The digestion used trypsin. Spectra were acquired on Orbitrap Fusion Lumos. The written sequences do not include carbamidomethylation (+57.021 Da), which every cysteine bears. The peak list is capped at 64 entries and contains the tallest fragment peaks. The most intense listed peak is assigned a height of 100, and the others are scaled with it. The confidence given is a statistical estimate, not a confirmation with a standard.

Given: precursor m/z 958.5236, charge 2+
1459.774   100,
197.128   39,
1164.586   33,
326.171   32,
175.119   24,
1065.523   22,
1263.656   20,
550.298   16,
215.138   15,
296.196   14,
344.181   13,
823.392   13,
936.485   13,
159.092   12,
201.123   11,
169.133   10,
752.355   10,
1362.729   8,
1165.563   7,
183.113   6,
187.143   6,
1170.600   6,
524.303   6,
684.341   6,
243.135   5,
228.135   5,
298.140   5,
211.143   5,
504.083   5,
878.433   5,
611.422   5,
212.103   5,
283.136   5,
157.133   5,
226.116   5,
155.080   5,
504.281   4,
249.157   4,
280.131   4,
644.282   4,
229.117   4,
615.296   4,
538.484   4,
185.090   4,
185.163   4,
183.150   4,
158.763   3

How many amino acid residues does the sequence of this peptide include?
Its length is 17 residues.

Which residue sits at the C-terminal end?
Arginine, R.

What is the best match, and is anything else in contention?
{"LTELPVVVELASDFLDR": 0.99}

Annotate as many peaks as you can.
175.119 = y1 | 550.298 = y4 | 752.355 = y6 | 823.392 = y7 | 936.485 = y8 | 1065.523 = y9 | 1164.586 = y10 | 1263.656 = y11 | 1362.729 = y12 | 1459.774 = y13 | 215.138 = b2 | 344.181 = b3 | 197.128 = b2-H2O | 326.171 = b3-H2O | 187.143 = a2 | 183.150 = internal LP-CO | 201.123 = internal VE-CO | 211.143 = internal LP | 229.117 = internal VE | 243.135 = internal EL | 296.196 = internal PVV

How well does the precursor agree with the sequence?
Calc. m/z 958.5224, error +1.3 ppm.